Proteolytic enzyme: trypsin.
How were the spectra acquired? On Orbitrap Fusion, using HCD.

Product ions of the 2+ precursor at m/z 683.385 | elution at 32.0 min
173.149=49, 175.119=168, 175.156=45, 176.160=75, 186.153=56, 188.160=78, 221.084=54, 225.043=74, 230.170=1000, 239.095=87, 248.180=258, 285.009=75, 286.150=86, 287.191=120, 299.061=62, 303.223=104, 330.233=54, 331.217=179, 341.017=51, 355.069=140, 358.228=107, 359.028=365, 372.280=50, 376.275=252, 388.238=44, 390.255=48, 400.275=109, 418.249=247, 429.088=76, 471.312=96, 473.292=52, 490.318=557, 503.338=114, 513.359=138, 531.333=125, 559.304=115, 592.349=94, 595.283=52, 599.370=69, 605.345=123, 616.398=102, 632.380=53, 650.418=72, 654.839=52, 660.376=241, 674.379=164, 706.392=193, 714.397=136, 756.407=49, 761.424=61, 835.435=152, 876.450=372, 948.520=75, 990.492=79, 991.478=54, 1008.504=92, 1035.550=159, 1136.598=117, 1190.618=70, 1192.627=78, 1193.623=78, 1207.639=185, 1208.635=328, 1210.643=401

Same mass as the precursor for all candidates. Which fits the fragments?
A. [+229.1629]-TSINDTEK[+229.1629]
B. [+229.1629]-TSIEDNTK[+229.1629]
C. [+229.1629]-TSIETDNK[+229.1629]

The answer is C, [+229.1629]-TSIETDNK[+229.1629].

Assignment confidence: 99%
Peak assignments:
  230.170 whole tag
  303.223 a1
  331.217 b1
  376.275 y1
  390.255 a2
  418.249 b2
  473.292 y2-NH3
  490.318 y2
  503.338 a3
  531.333 b3
  605.345 y3
  632.380 a4
  660.376 b4
  674.379 precursor-H2O²⁺
  706.392 y4
  761.424 b5
  835.435 y5
  876.450 b6
  948.520 y6
  990.492 b7
  1035.550 y7